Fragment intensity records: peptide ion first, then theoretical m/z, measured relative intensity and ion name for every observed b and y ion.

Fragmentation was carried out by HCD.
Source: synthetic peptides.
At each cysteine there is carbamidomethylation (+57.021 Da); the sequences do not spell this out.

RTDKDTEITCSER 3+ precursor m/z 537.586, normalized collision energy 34
175.119 14% = y1
258.156 2% = b2
276.116 2% = y4^2+
304.162 2% = y2
308.656 10% = b5^2+
326.640 5% = y5^2+
359.180 9% = b6^2+
373.183 22% = b3
383.182 2% = y6^2+
391.194 14% = y3
423.701 15% = b7^2+
480.243 4% = b8^2+
501.278 9% = b4
551.224 38% = y4
616.305 22% = b5
652.272 100% = y5
717.353 4% = b6
765.356 43% = y6
846.395 23% = b7
894.399 13% = y7
959.479 4% = b8
995.446 6% = y8
1110.473 2% = y9

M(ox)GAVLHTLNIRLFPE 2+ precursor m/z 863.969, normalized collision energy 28
148.060 1% = y1
205.064 21% = b2
245.113 56% = y2
276.101 36% = b3
375.170 41% = b4
392.182 10% = y3
488.254 19% = b5
611.840 13% = b11^2+
620.346 29% = y10^2+
625.313 23% = b6
661.367 15% = y5
668.382 20% = b12^2+
676.888 12% = y11^2+
741.916 100% = b13^2+
761.941 7% = y13^2+
774.451 7% = y6
790.443 12% = b14^2+
839.444 7% = b8
888.494 20% = y7
953.487 4% = b9
1001.578 23% = y8
1066.571 5% = b10
1102.625 49% = y9
1222.672 3% = b11
1239.684 61% = y10
1335.757 3% = b12
1352.769 28% = y11
1451.837 7% = y12
1482.825 9% = b13

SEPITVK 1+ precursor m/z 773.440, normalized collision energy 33
147.113 23% = y1
217.082 15% = b2
246.181 15% = y2
314.135 30% = b3
347.229 66% = y3
427.219 11% = b4
460.313 4% = y4
528.266 18% = b5
557.366 100% = y5
627.335 5% = b6
686.408 2% = y6